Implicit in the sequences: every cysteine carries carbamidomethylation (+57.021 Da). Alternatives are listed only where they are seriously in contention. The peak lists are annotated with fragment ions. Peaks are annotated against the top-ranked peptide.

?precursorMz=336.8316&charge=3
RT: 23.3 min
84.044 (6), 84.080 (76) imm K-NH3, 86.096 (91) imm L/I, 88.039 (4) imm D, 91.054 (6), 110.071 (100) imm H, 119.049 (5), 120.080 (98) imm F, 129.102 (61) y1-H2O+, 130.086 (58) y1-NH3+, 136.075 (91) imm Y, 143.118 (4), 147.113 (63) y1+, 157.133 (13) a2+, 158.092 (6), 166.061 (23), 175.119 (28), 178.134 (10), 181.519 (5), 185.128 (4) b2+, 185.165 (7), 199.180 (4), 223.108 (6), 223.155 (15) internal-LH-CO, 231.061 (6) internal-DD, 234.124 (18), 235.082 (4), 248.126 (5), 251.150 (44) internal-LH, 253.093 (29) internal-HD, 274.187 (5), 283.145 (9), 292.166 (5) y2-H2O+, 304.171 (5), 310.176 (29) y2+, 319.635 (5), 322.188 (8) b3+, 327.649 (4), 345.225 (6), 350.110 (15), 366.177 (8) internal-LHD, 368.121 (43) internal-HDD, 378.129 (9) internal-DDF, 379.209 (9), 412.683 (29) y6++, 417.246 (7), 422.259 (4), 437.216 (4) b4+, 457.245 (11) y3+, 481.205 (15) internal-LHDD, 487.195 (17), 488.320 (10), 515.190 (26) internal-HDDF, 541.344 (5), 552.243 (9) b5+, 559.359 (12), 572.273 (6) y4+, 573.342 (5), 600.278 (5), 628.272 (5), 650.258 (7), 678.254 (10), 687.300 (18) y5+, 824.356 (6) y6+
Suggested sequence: ALHDDFYK (0.99)
Modified residues: none | Chemical formula: C47H65N11O14 | Matched intensity: 78% | Source protein: Eukaryotic translation initiation factor 3 subunit C (TGME49_294620, S8GL66) | Position in protein: 577-584 | Species: Toxoplasma gondii | Precursor neutral mass: 1007.473 Da | Order not shown by the fragments: A1-L2

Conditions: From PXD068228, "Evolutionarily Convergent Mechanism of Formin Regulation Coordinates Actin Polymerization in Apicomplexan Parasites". Sampled organism(s): Toxoplasma gondii ME49. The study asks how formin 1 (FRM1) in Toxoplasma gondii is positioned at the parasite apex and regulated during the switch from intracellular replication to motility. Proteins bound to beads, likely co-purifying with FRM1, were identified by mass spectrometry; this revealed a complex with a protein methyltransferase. Sample details: strain: ME49; extract: in-gel tryptic digest. The peptides come from proteins digested with trypsin. Analysis was carried out on Orbitrap Eclipse.